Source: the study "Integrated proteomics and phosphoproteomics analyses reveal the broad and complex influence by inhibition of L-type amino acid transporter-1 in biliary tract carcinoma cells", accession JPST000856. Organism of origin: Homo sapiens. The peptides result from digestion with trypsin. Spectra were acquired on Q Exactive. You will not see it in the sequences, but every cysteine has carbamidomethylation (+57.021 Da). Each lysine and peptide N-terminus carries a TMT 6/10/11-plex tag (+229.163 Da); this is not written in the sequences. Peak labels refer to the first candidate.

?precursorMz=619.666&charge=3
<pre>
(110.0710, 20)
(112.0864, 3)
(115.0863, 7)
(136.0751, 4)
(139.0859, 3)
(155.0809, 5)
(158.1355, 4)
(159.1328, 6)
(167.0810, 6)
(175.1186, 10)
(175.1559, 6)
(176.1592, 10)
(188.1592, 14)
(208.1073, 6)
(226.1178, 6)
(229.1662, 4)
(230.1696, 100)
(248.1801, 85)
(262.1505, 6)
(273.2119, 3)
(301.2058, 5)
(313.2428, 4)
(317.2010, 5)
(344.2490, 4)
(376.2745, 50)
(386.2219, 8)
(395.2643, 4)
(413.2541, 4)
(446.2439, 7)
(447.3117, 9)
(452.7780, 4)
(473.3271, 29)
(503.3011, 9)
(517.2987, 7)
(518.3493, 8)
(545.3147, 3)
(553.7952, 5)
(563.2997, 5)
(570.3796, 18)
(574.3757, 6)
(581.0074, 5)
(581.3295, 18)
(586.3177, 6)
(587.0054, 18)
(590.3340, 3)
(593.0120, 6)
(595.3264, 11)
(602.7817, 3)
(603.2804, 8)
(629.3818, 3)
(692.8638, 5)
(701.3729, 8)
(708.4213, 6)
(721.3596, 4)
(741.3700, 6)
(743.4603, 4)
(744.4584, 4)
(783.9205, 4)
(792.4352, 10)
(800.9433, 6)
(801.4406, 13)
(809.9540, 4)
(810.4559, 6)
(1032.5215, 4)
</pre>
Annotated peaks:
m/z 112.09: imm. R-NH3
m/z 230.17: whole tag
m/z 376.27: y1
m/z 587.01: p-H3PO4^3
m/z 741.37: b10^2
Sequence: ERENLMGS[+79.9663]VRK (possible)
Observed mass: 1855.976 Da